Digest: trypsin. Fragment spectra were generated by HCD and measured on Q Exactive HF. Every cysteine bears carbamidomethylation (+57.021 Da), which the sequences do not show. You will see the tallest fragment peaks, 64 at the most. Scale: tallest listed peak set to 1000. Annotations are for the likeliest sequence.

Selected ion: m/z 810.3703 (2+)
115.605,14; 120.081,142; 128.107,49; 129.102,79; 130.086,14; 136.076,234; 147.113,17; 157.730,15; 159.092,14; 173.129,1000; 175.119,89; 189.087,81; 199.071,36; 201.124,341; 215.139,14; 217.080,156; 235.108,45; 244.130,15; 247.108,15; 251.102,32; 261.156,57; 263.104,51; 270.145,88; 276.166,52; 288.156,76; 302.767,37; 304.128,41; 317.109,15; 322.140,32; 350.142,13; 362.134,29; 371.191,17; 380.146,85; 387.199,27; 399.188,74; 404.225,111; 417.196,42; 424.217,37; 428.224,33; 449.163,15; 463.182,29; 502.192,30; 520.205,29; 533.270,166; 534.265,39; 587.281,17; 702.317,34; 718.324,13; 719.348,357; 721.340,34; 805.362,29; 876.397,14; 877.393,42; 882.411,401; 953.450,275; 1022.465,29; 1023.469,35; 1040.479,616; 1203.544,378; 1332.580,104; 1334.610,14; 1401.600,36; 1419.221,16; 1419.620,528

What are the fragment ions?
imm(Y) 136.08, imm(W) 159.09, a2 173.13, y1 175.12, int(SE-CO) 189.09, int(SE-H2O) 199.07, b2 201.12, int(SE) 217.08, int(AY) 235.11, int(YS) 251.10, b3-H2O 270.15, y2 276.17, b3 288.16, int(YSA-H2O) 304.13, int(YSA) 322.14, int(SEY-H2O) 362.13, int(SEY) 380.15, y3-NH3 387.20, b4-H2O 399.19, y3 404.23, b4 417.20, y4 533.27, y5-NH3 702.32, y5 719.35, y6 882.41, y7 953.45, y8-H2O 1022.47, y8-H2O isotope 1023.47, y8 1040.48, y9 1203.54, y10 1332.58, y11-H2O 1401.60, y11 1419.62

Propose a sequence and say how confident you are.
TVSEYSAYWEQTR
Confidence: 0.99
Another precursor seems to contribute: FDSNDYASMYYNK, 2+, precursor 809.33. Ions: y1 147.11, y2 261.16, b2 263.10, y3 424.22, y4 587.28, y5 718.32, y7 876.40